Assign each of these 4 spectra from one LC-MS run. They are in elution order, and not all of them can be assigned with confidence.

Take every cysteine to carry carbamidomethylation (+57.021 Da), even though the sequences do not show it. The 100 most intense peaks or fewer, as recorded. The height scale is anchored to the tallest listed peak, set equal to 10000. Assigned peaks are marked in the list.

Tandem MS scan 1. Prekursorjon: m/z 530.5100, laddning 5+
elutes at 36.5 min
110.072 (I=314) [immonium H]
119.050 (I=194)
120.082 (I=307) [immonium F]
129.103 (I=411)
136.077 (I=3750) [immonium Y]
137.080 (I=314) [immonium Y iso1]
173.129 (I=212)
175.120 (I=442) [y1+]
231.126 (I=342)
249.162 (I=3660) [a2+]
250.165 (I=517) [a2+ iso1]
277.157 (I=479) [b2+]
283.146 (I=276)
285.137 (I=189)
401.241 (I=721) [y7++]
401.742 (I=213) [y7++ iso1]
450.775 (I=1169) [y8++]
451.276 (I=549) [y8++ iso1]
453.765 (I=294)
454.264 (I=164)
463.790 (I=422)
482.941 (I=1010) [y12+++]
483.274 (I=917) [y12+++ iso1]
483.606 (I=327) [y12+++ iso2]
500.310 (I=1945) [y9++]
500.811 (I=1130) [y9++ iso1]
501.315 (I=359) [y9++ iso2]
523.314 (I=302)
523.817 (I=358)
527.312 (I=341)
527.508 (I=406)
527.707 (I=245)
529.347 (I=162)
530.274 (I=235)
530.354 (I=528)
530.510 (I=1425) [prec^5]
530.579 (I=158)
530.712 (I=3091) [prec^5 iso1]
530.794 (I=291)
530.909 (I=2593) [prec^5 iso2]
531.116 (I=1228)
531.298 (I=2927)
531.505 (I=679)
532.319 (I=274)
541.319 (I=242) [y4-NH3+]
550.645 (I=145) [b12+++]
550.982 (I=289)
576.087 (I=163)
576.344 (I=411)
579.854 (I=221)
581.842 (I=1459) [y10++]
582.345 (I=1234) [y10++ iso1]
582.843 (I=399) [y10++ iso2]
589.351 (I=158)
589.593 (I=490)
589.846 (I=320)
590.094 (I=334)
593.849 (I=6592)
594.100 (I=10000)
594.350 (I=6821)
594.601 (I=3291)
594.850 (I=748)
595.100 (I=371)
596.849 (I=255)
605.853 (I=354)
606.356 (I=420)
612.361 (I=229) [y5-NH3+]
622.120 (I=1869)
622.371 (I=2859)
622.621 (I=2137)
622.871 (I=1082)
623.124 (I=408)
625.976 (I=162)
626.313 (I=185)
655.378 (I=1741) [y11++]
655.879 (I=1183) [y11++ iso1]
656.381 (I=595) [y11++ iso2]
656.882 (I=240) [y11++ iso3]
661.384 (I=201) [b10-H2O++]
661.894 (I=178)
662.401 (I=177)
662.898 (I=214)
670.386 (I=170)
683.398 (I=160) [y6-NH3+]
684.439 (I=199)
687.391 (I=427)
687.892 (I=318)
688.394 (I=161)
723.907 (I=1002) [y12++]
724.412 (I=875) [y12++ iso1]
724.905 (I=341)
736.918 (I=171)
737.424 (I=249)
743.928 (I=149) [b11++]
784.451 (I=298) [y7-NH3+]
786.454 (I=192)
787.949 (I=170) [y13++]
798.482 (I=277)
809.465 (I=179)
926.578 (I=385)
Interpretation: YIAQRKWKKHFYVVTAANRLR - 90%
Mods: none; Calculated monoisotopic mass: 2647.4976 Da; Protein: Myosin light chain kinase 3 (MYLK3, Q32MK0)

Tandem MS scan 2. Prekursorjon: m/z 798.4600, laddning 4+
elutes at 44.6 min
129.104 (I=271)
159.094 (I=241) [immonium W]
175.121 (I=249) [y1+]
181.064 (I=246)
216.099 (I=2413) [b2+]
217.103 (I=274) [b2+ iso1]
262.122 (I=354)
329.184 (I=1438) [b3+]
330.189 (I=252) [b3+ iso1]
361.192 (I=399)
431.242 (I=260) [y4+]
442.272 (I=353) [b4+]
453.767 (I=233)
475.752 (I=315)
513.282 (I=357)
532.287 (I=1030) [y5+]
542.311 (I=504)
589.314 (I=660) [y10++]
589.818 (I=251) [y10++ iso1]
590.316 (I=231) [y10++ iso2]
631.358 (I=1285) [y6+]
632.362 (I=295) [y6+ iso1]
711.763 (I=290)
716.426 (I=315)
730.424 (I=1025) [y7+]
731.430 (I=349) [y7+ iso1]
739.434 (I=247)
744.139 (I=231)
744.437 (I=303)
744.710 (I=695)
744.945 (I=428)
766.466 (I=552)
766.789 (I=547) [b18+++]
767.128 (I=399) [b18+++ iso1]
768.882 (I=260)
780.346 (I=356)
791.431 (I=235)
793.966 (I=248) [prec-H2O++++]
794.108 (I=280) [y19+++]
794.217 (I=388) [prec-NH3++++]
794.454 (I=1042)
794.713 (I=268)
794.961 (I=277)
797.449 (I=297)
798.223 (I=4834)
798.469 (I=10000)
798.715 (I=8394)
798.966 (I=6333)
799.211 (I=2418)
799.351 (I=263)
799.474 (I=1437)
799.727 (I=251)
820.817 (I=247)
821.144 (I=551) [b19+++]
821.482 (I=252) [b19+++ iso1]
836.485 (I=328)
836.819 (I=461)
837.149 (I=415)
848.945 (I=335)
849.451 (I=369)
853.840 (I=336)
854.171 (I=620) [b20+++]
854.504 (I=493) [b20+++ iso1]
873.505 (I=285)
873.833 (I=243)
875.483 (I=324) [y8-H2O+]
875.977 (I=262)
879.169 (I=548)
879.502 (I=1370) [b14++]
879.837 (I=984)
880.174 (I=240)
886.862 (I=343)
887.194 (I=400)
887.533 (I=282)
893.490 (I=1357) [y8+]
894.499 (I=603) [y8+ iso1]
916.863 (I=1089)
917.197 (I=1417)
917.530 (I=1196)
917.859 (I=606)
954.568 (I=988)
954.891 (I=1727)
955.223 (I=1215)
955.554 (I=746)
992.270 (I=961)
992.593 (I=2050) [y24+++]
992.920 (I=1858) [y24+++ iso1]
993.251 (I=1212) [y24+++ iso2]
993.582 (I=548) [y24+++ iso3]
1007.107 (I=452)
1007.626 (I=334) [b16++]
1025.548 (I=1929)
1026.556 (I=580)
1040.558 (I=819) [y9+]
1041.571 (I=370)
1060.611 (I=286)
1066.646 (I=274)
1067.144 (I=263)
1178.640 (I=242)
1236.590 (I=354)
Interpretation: SQLLLQKYIAQ[Deamidated]RKWKKHFYVVTAANR - 50%; SQLLLQ[Deamidated]KYIAQRKWKKHFYVVTAANR - 40%; SQLLLQKYIAQRKWKKHFYVVTAANR isolated at M+1 - 10%
Protein: Myosin light chain kinase 3 (MYLK3, Q32MK0)

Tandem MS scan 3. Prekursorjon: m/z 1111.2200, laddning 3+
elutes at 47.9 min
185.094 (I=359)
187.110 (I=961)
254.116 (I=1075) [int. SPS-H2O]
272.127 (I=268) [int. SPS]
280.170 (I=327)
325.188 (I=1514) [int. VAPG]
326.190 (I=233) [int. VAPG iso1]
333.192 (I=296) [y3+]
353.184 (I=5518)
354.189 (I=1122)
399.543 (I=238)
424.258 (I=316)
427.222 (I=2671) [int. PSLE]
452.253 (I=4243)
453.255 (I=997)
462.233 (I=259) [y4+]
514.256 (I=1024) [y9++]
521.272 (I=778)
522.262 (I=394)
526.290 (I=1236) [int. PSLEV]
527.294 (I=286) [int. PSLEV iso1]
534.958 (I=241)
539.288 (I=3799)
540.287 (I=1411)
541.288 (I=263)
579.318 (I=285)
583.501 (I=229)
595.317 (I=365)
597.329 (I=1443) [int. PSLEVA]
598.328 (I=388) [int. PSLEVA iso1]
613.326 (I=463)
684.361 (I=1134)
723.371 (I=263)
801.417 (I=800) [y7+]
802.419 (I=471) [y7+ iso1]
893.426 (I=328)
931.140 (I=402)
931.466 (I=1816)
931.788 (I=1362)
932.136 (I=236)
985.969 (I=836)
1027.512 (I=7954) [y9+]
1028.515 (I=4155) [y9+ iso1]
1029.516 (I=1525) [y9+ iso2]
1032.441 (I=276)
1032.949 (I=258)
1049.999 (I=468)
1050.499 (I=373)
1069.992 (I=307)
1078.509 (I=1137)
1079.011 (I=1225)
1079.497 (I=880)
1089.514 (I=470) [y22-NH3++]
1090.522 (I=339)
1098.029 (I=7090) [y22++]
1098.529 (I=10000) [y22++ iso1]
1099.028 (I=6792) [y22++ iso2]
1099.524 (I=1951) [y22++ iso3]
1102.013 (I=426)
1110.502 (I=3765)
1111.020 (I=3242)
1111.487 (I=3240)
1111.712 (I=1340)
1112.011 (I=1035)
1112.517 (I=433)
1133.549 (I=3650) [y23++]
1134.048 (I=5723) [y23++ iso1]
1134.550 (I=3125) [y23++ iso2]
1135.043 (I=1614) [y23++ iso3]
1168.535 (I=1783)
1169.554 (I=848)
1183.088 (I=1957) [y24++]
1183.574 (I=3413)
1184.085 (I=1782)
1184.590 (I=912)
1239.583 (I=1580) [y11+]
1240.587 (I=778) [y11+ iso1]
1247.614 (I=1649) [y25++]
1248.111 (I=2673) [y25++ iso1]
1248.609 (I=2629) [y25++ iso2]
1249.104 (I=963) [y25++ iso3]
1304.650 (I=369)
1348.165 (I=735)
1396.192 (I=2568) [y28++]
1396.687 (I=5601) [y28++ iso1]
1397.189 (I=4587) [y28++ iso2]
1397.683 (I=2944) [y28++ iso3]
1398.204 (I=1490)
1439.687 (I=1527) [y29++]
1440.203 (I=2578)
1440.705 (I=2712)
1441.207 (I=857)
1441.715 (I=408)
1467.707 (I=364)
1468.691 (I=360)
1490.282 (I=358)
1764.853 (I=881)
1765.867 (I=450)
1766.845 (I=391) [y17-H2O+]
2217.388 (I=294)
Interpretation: [Acetyl]-VNVVSPSLEVAPGAGQGASSSRPDPEPLEEGTR - 90%
Mods: acetylation on the N-terminus; Calculated monoisotopic mass: 3330.6328 Da; Protein: Myosin light chain kinase 3 (MYLK3, Q32MK0)

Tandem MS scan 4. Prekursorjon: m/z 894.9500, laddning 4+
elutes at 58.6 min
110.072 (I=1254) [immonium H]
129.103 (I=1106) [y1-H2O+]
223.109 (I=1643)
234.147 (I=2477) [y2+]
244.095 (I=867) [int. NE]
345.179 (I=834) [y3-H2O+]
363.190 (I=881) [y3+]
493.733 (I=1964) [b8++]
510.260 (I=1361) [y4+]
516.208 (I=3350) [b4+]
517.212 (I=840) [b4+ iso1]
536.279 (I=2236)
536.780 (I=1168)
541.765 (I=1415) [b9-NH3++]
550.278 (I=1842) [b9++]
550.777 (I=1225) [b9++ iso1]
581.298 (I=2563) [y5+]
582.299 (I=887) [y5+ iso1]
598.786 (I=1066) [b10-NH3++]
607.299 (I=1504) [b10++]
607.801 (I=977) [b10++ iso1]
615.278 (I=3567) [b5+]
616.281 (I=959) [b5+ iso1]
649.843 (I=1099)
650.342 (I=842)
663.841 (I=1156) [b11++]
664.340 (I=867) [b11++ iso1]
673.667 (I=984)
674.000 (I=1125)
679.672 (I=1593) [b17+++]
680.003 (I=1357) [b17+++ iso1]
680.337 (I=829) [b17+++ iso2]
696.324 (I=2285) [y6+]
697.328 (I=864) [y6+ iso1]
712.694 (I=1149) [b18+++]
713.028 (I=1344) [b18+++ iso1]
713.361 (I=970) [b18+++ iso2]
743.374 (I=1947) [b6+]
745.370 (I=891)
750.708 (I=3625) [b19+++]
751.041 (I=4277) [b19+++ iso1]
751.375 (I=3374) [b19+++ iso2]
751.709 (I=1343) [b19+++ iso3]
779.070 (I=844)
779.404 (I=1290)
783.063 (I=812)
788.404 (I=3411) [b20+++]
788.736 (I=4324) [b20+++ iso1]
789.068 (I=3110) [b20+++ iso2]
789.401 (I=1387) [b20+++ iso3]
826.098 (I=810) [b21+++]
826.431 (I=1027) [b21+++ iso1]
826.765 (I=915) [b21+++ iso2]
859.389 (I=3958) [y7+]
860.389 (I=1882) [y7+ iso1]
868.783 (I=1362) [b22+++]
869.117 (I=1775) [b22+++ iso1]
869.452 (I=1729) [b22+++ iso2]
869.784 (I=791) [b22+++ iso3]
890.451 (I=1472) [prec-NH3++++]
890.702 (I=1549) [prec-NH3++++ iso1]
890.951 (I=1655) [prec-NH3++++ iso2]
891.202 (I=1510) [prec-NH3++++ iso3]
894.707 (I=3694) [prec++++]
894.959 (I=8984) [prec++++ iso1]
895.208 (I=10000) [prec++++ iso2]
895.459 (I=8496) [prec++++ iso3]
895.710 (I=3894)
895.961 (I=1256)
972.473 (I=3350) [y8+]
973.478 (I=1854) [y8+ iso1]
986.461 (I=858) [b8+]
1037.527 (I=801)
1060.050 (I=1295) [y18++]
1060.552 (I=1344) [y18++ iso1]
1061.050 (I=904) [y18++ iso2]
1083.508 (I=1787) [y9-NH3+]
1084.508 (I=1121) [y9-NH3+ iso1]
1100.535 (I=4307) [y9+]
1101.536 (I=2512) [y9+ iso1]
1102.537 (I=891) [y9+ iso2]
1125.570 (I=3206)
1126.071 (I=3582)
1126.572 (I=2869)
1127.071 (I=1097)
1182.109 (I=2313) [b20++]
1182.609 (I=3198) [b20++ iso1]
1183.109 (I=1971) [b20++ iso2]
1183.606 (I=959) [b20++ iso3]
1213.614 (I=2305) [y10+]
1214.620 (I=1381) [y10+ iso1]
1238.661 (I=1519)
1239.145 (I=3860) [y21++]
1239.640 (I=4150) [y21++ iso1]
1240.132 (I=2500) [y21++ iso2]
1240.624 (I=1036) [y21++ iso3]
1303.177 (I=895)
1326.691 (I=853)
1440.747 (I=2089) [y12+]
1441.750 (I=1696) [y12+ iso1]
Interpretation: DREDVKNEINIMNQLSHVNLIQLYDAFESK isolated at M+1 - 90%
Mods: none; Calculated monoisotopic mass: 3574.7726 Da; Protein: Myosin light chain kinase 3 (MYLK3, Q32MK0)

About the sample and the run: Sample origin: Homo sapiens. The proteins underwent trypsin digestion. For these spectra the fragmentation method was HCD.